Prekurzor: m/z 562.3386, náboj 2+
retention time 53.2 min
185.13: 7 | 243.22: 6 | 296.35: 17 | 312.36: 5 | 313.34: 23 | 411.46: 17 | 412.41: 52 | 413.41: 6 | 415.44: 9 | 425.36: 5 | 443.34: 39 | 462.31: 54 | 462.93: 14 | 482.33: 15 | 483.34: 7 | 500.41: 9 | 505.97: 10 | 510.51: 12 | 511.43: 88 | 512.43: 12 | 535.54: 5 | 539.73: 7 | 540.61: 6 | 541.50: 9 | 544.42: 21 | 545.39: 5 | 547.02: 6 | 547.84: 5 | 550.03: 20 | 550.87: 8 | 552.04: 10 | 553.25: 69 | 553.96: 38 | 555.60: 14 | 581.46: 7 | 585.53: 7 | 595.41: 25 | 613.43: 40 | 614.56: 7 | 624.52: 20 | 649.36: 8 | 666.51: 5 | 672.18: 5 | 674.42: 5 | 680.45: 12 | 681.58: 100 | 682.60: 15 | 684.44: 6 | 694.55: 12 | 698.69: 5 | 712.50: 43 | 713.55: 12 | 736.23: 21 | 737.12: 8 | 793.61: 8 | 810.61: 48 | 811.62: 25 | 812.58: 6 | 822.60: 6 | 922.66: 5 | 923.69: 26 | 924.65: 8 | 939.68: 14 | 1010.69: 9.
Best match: LSLEGIVVQR[Label:13C(6)15N(4)] 99%
Formula: C43[13C]6H88N10[15N]4O15
Intensity explained: 74%
Cleavages seen: 9 of 9
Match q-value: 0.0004
Protein match: General transcription factor IIF subunit 2 (GTF2F2, P13984)
Precursor neutral mass: 1122.663 Da
Assignments:
185.13	y1
296.35	b3-18
313.34	y2
412.41	y3
413.41	y3 iso1
415.44	a4
425.36	b4-18
443.34	b4
462.31	y8(2+)
482.33	b5-18
483.34	b5-18 iso1
500.41	b5
505.97	y9(2+)
511.43	y4
512.43	y4 iso1
553.25	prec-18(2+)
585.53	a6
595.41	b6-18
613.43	b6
614.56	b6 iso1
624.52	y5
681.58	y6
682.60	y6 iso1
694.55	b7-18
712.50	b7
713.55	b7 iso1
793.61	b8-18 or y7-17
810.61	y7
811.62	b8
812.58	b8 iso1
922.66	b9-17
923.69	y8
924.65	y8 iso1
939.68	b9
1010.69	y9

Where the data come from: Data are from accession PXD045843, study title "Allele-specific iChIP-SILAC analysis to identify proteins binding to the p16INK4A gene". Sample from Homo sapiens. The digest was prepared with trypsin. Which instrument and fragmentation? LTQ Orbitrap Velos and CID. Fragment m/z values are accurate only to about 0.5.